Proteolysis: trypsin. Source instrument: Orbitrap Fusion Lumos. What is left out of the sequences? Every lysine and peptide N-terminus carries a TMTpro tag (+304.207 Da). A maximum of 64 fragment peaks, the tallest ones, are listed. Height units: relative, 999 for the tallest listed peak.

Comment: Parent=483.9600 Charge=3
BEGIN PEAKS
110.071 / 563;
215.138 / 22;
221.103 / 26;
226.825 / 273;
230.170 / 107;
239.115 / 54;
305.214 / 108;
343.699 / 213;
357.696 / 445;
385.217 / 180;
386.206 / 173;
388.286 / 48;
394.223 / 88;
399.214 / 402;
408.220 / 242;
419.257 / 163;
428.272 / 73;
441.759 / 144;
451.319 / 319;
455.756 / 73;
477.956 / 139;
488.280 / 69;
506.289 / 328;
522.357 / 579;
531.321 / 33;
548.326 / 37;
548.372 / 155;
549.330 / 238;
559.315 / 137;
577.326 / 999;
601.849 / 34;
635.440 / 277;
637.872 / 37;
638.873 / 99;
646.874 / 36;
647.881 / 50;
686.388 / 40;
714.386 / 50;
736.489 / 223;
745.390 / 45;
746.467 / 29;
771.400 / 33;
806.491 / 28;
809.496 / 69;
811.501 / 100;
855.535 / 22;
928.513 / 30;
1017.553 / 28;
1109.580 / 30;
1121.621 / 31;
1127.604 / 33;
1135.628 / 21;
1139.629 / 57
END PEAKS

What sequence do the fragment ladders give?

Precursor (3+) at m/z 483.9600: neutral mass 1448.858 Da.

y-ion ladder, read starting at the C-terminus, from H2O plus a proton (19.018):
y1 451.319: +432.301 = K(+304.21)
y2 522.357: +71.038 = A
y3 635.440: +113.083 = L/I
y4 736.489: +101.049 = T
Mass difference, last y ion to MH+: 713.38 = a stretch that the mass alone does not identify

b series read N-terminus first; origin at a proton (1.007):
b1 419.257: +418.250 = N with the terminal +304.21
b2 506.289: +87.032 = S
b3 577.326: +71.037 = A
b4 714.386: +137.060 = H
b6 928.513: +214.127 = a gap, perhaps L/I + T
Difference between MH+ less water and the last b ion: 503.34 = a gap, perhaps A + K(+304.21)

The spectrum is assigned to NSAHTLAK, calculated mass 1448.860 Da. Note that the steps do not separate L from I.

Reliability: confident, 99%
Peaks accounted for: 110.071 -> immonium H | 215.138 -> int. TL | 221.103 -> int. HT-H2O | 239.115 -> int. HT | 305.214 -> tag ion | 357.696 -> b4^2 | 399.214 -> b5-H2O^2 | 408.220 -> b5^2 | 419.257 -> b1 | 428.272 -> y5-H2O^2 | 451.319 -> y1 | 455.756 -> b6-H2O^2 | 477.956 -> p-H2O^3 | 488.280 -> b2-H2O | 506.289 -> b2 | 522.357 -> y2 | 549.330 -> a3 | 559.315 -> b3-H2O | 577.326 -> b3 | 635.440 -> y3 | 686.388 -> a4 | 714.386 -> b4 | 736.489 -> y4 | 855.535 -> y5-H2O | 928.513 -> b6